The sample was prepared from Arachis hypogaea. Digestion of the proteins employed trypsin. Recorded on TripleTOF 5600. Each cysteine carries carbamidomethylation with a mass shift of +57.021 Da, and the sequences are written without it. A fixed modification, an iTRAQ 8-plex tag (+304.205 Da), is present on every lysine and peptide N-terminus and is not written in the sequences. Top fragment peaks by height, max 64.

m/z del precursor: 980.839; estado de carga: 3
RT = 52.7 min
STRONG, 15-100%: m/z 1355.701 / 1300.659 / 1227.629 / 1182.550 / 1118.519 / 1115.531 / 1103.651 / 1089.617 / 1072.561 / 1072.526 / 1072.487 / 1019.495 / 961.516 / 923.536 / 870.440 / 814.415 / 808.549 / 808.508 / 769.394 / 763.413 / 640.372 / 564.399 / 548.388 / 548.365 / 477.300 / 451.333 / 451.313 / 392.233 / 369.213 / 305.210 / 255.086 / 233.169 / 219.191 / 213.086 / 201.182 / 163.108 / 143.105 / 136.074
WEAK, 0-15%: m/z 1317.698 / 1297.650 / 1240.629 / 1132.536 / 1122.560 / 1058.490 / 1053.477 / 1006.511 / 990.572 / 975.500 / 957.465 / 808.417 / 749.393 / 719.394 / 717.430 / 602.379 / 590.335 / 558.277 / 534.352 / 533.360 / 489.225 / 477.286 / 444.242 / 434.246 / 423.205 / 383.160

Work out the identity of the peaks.
* 451.313 = y1 +K
* 564.399 = y2 +I
* 808.508 = y4 +PF
* 923.536 = y5 +D
* 477.300 = b2 +TA
* 640.372 = b3 +Y
* 769.394 = b4 +E
* 870.440 = b5 +T
* 957.465 = b6 +S
* 1072.526 = b7 +D
* 136.074 = immonium Y
* 305.210 = intact tag

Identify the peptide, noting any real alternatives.
TAYETSDITSVMDGELDPFIK 99%

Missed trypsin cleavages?
None present.

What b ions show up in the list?
b2, b3, b4, b5, b6 and b7.